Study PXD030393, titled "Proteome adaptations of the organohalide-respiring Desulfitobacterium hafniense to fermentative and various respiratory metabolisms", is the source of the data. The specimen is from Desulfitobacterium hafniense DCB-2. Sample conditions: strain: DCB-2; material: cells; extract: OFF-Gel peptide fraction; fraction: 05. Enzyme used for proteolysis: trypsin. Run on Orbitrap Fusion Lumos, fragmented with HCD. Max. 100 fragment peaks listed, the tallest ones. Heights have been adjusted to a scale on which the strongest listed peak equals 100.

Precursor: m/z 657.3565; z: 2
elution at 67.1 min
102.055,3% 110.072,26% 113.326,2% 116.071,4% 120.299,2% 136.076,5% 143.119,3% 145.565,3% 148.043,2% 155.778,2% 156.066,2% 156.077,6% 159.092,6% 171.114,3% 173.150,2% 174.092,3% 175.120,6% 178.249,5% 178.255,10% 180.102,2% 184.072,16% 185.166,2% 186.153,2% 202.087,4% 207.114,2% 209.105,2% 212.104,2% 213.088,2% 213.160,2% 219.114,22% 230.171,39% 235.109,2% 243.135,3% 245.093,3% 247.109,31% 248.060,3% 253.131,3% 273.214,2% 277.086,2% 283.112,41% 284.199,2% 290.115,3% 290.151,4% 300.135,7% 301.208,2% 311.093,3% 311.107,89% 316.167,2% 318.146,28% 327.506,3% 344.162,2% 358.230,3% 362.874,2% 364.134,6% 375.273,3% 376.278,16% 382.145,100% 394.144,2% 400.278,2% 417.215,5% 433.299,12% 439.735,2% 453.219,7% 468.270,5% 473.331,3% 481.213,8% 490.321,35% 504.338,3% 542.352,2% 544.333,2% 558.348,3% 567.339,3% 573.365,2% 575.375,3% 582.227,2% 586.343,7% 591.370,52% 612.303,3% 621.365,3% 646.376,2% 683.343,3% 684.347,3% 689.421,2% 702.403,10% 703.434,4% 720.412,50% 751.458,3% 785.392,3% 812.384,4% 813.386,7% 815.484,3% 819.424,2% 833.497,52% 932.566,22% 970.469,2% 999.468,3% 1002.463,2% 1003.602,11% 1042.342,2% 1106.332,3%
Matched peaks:
- immonium E, 102.06
- immonium Y, 136.08
- internal AV-28, 143.12
- internal AV, 171.11
- internal VI-28, 185.17
- internal YA-28, 207.11
- internal VI, 213.16
- cleaved tag, 230.17
- internal YA, 235.11
- internal IE, 243.14
- b_2-64, 247.11
- a_2, 283.11
- internal AVI, 284.20
- b_2, 311.11
- b_3-64, 318.15
- b_3-18, 364.13
- y_1, 376.28
- b_3, 382.15
- b_4-64, 417.22
- y_2, 433.30
- a_4, 453.22
- b_4, 481.21
- y_3, 490.32
- y_4, 591.37
- y_5-18, 702.40
- y_5, 720.41
- y_6-18, 815.48
- y_6, 833.50
- y_7, 932.57
- y_8, 1003.60
Proposed peptide: M(ox)YAVIETGGK(tmt)
Reliability: 0.99
Modified residues: oxidation on M1 and a TMT 6/10/11-plex tag on K10 | Calculated mass: 1312.6900 Da | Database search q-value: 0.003 | Protein: Large ribosomal subunit protein bL21 (rplU, B8FUS3) | Species: Desulfitobacterium hafniense | Observed mass: 1312.698 Da | Order not fixed by the main ion series: M1-Y2